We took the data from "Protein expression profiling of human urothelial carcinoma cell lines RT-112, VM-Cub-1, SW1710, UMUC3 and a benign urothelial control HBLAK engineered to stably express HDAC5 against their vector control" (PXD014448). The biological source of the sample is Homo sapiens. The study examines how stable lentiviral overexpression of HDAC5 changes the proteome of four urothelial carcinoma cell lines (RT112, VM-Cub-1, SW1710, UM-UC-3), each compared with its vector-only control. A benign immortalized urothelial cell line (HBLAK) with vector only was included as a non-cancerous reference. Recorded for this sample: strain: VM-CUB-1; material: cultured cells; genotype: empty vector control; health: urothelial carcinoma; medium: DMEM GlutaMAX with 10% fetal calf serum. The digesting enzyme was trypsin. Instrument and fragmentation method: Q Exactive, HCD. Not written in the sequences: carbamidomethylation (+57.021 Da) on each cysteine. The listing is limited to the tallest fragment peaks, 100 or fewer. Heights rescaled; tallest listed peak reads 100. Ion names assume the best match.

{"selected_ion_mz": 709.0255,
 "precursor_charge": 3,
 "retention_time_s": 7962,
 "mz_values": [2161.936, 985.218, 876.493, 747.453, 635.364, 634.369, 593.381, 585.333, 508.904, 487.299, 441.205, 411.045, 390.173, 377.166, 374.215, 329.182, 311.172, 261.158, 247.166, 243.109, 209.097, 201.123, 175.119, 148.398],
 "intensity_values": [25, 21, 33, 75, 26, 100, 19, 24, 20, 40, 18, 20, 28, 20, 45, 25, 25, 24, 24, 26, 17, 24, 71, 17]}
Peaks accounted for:
| m/z | ion |
|---|---|
| 634.369 | y(5) |
| 747.453 | y(6) |
| 175.119 | y(1) |
| 374.215 | y(3) |
| 487.299 | y(4) |
| 876.493 | y(7) |
| 390.173 | b(3) |
| 243.109 | b(2) |
| 261.158 | FL internal |
Top hit: NQFLDELM(ox)ELEIFLAQR
Estimated probability: 99%
Calculated monoisotopic mass: 2124.0561 Da | Mass error: -0.7 ppm | Share of listed intensity explained: 58% | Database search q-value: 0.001 | Observed mass: 2124.055 Da